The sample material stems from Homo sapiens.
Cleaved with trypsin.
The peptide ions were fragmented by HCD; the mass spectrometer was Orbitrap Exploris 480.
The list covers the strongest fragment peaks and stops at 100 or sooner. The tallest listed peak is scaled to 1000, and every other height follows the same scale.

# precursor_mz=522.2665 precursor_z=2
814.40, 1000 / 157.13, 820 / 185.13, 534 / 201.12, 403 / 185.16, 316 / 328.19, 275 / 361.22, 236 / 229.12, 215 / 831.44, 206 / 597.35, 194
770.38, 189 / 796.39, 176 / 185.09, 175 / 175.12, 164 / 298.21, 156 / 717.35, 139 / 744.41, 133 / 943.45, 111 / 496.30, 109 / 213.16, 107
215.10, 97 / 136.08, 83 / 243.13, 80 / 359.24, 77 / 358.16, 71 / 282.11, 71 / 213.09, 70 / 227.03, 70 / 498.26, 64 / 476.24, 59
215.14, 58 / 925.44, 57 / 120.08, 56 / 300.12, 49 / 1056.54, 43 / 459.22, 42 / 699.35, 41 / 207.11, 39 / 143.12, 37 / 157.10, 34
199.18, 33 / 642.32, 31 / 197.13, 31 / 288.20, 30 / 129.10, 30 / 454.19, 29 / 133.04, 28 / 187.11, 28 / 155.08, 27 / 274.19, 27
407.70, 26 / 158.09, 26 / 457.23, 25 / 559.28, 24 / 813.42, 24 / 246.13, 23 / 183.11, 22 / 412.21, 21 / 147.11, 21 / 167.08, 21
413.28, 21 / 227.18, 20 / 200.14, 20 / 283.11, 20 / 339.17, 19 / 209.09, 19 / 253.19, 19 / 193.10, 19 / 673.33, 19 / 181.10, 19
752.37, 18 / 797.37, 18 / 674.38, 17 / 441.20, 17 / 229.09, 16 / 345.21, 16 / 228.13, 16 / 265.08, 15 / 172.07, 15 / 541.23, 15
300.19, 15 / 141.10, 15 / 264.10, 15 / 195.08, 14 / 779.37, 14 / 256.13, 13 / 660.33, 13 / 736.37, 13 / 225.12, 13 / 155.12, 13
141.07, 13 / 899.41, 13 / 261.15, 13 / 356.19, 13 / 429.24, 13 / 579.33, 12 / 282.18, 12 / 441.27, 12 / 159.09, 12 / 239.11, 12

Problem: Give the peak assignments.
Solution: 175.12 y_1 +R, 288.20 y_2 +L, 359.24 y_3 +A, 496.30 y_4 +H, 597.35 y_5 +T, 744.41 y_6 +F, 831.44 y_7 +S, 213.09 b_2 +DP, 300.12 b_3 +S, 158.09 y_1-NH3, 579.33 y_5-H2O, 195.08 b_2-H2O, 282.11 b_3-H2O, 185.09 a_2, 120.08 imm F

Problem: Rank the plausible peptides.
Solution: {"DPSFTHALR": 0.99}

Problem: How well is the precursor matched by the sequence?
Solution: We calculate m/z 522.2671, so the error is -1.1 ppm.

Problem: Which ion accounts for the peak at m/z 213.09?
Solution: m/z: 213.09 | Ion: b_2 | Description: the first 2 residues (DP), charge 1+

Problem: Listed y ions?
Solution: y1, y2, y3, y4, y5, y6 and y7.